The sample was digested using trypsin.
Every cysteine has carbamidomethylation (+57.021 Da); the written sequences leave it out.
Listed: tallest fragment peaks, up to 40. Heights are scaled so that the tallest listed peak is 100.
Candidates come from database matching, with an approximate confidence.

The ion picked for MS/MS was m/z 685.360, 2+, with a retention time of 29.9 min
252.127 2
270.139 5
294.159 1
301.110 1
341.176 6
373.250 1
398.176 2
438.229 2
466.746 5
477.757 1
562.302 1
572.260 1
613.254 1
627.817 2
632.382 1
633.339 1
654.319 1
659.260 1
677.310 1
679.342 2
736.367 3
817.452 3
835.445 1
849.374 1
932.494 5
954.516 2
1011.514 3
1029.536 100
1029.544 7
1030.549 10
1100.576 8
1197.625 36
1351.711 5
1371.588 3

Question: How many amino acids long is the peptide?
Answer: Peptide length = 15 residues.

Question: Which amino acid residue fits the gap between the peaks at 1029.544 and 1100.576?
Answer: The step is 71.032; alanine (A) has residue mass 71.037 and matches it.

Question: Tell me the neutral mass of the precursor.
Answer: 1368.705 Da, i.e. (m/z − 1.00728) × 2.

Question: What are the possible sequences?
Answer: ATPAPPVGPALGQHG
Estimated confidence: high, 99%

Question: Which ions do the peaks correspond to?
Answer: 1197.625: y13+; 1100.576: y12+; 1029.544: y11+; 341.176: b4+; 932.494: y10+; 466.746: y10++; 270.139: b3+; 736.367: y8+; 438.229: b5+; 679.342: y7+; 398.176: y4+; 954.516: b11-H2O+; 252.127: b3-H2O+; 835.445: y9+

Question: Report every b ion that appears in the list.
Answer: b3, b4 and b5.

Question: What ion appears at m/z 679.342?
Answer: The peak at m/z 679.342 belongs to y7+, i.e. the last 7 residues (PALGQHG), charge 1+.